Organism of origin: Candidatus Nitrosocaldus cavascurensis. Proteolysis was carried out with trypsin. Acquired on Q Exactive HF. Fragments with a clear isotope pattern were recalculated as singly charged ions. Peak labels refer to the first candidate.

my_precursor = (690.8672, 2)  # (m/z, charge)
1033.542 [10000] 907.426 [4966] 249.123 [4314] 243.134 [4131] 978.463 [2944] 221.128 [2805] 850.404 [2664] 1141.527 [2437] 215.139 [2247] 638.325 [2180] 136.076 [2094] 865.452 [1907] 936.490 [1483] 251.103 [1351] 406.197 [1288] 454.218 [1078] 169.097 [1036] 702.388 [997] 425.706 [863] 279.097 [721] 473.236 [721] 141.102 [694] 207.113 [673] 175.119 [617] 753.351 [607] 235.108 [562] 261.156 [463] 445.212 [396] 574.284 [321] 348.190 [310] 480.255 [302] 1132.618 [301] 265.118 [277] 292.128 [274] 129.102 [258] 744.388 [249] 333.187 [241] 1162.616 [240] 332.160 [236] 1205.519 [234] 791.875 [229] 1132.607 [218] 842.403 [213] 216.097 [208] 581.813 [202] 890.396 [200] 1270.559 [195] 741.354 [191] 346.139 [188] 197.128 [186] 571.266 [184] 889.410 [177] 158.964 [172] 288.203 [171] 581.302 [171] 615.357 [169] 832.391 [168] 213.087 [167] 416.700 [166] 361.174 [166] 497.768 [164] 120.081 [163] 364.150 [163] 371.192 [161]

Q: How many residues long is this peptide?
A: Residues: 12.

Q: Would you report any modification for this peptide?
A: No modifications to list.

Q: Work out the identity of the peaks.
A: y9 1033.542, b2 249.123, a2 221.128, imm(Y) 136.076, y7 865.452, y8 936.490, y6 702.388, y1 175.119, b3 348.190, PAY internal 332.160, y10 1132.607, y2 288.203, y5 615.357, imm(F) 120.081

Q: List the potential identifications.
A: TFVPAYSNNVIR (confidence 0.99)

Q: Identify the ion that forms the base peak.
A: The m/z 1033.542 peak is y9, meaning the last 9 residues (PAYSNNVIR), charge 1+.

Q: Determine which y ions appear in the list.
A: y1, y2, y5, y6, y7, y8, y9 and y10.

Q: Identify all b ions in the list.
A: b2 and b3.

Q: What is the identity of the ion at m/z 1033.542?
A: Assignment for m/z 1033.542: y9, i.e. the last 9 residues (PAYSNNVIR), charge 1+.